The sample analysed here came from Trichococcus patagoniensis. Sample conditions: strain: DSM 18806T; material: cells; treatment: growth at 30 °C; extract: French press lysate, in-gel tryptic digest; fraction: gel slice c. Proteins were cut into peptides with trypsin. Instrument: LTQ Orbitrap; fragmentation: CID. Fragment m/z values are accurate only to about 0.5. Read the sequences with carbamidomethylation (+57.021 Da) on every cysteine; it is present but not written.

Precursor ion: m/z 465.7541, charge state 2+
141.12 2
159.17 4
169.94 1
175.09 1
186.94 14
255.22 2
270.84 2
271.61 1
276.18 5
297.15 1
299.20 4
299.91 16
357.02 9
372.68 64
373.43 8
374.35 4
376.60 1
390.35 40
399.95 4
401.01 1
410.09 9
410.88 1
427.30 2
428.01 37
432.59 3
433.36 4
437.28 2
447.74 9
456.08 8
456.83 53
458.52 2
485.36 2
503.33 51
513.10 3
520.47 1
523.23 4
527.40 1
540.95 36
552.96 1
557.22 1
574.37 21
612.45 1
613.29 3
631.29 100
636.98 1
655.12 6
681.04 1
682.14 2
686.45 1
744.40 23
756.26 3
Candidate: GEIGAINTR
Confidence in the match: 0.99
Modifications: none; Calculated monoisotopic mass: 929.4930 Da; Error: +0.6 ppm; Bond coverage: 8 of 8; Source protein: Glycosyl transferase family 1 (C8U37_10243, A0A2T5IQ76); Protein positions: 209-217; Precursor neutral mass: 929.494 Da; Order taken from the database: none
Peaks accounted for:
159.17: a2
186.94: b2
276.18: y2
299.91: b3
357.02: b4
372.68: y7^2+
390.35: y3
410.09: b5-H2O
428.01: b5
437.28: y8^2+
456.83: p-H2O^2+
503.33: y4
523.23: b6-H2O
574.37: y5
613.29: y6-H2O
631.29: y6
655.12: b7
744.40: y7
756.26: b8